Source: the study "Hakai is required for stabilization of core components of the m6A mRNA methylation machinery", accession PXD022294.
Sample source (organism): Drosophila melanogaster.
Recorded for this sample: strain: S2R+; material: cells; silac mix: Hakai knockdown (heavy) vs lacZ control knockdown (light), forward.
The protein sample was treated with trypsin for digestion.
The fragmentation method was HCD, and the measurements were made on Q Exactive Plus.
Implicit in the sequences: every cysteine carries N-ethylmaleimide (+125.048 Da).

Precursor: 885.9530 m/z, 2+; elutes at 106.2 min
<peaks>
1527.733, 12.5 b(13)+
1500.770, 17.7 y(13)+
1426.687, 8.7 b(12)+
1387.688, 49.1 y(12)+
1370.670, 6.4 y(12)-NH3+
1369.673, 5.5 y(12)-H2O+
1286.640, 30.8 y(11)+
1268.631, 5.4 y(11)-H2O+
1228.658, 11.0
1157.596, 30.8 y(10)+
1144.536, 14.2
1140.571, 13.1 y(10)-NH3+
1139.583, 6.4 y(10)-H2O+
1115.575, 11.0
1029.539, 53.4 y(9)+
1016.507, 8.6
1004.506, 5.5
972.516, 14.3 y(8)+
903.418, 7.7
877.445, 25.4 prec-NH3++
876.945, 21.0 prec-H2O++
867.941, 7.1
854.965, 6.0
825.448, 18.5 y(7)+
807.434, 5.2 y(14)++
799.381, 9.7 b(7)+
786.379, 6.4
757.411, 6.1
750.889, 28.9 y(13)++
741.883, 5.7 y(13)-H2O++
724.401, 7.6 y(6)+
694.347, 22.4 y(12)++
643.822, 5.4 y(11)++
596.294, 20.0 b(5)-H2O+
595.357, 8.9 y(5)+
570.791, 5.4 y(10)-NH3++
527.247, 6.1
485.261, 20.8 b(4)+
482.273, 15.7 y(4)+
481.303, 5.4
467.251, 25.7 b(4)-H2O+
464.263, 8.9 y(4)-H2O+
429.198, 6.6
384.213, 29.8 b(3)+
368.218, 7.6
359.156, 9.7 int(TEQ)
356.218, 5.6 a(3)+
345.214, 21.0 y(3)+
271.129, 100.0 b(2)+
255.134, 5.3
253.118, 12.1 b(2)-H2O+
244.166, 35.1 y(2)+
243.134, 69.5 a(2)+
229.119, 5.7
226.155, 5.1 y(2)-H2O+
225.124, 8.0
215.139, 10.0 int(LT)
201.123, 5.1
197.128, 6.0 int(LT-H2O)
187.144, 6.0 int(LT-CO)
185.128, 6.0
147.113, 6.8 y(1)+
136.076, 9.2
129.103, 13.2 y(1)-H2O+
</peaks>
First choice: (+42.01)-DILTEQGFTEIHTPK
ID confidence: probable
Modifications: acetylation on the N-terminus
Elemental formula: C79H123N19O27
Calculated monoisotopic mass: 1769.8836 Da
Matched intensity: 85%
Backbone bonds with an ion: 14 of 14
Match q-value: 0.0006
Species: Drosophila melanogaster